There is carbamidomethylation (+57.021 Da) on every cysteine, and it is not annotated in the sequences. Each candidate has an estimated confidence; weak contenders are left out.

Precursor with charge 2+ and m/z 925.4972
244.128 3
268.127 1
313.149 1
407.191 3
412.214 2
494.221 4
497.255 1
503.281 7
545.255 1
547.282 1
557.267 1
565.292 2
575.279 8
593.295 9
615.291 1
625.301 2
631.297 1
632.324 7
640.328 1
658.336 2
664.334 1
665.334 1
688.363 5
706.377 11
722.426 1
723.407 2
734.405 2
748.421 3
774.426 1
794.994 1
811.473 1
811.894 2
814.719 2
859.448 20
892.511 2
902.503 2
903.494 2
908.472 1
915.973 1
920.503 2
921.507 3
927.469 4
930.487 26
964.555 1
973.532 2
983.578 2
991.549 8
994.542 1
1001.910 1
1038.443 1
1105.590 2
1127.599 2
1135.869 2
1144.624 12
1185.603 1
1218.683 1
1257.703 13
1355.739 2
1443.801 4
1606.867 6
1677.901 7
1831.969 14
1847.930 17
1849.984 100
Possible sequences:
1. TAAYSVLK[hydroxyisobutyryl]ANLENLEK - 0.90
Formula: C82H136N20O28; Precursor mass error: -1.9 ppm; Backbone bonds with an ion: 11 of 15; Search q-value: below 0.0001; From protein: V-type proton ATPase subunit C 2 (Atp6v1c2, Q99L60); Taxon: Mus musculus; Order not fixed by the main ion series: T1-A2, N13-K16
Fragment matches: b3 at 244.128, b4 at 407.191, b5 at 494.221, y4 at 503.281, b6-18 at 575.279, b6 at 593.295, y5-17 at 615.291, y5 at 632.324, b7-18 at 688.363, b7 at 706.377, y7 at 859.448, a8 at 892.511, b8-18 at 902.503, b8 at 920.503, y8 at 930.487, b9-18 at 973.532, b9 at 991.549, b10 at 1105.590, y9-17 at 1127.599, y9 at 1144.624, b11 at 1218.683, y10 at 1257.703, y12 at 1443.801, y13 at 1606.867, y14 at 1677.901, precursor at 1849.984

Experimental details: Source organism: Mus musculus. Kidney tissue ground in liquid nitrogen and lysed in 8 M urea with deacetylase inhibitors (NAM, TSA). Proteins reduced with DTT, alkylated with iodoacetamide and digested with trypsin. Lactyl-lysine peptides enriched, analysed by LC-MS/MS on a timsTOF Pro. Sample conditions: material: kidney. The digest was prepared with trypsin. Run on timsTOF Pro. Charge deconvolution was applied to those fragments whose charge was readable.